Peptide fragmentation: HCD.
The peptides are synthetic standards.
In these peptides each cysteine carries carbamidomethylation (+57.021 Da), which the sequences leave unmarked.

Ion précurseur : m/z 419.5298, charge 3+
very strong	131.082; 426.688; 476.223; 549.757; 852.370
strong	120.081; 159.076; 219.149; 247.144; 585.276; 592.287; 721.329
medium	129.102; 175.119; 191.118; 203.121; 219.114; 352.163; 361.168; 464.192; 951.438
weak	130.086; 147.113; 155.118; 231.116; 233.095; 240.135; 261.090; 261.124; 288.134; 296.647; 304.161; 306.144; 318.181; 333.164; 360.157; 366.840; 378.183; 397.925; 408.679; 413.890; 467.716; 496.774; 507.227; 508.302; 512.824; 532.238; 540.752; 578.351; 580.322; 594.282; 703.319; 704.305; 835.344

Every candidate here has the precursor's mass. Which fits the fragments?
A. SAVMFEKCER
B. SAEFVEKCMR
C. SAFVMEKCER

Answer C: SAFVMEKCER.

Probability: 99%
Fragment matches: 175.119 is y(1); 304.161 is y(2); 464.192 is y(3); 592.287 is y(4); 296.647 is y(4) 2+; 721.329 is y(5); 361.168 is y(5) 2+; 852.370 is y(6); 426.688 is y(6) 2+; 951.438 is y(7); 476.223 is y(7) 2+; 549.757 is y(8) 2+; 366.840 is y(8) 3+; 585.276 is y(9) 2+; 159.076 is b(2); 306.144 is b(3); 703.319 is y(5)-H2O; 704.305 is y(5)-NH3; 352.163 is y(5)-H2O 2+; 835.344 is y(6)-NH3; 540.752 is y(8)-H2O 2+; 288.134 is b(3)-H2O; 131.082 is a(2); 191.118 is int(AF-CO); 203.121 is int(VM-CO); 219.114 is int(AF); 219.149 is int(FV-CO); 231.116 is int(VM); 233.095 is int(ME-CO); 247.144 is int(FV); 261.090 is int(ME); 318.181 is int(AFV); 360.157 is int(VME); 378.183 is int(FVM); 507.227 is int(FVME); 120.081 is F immonium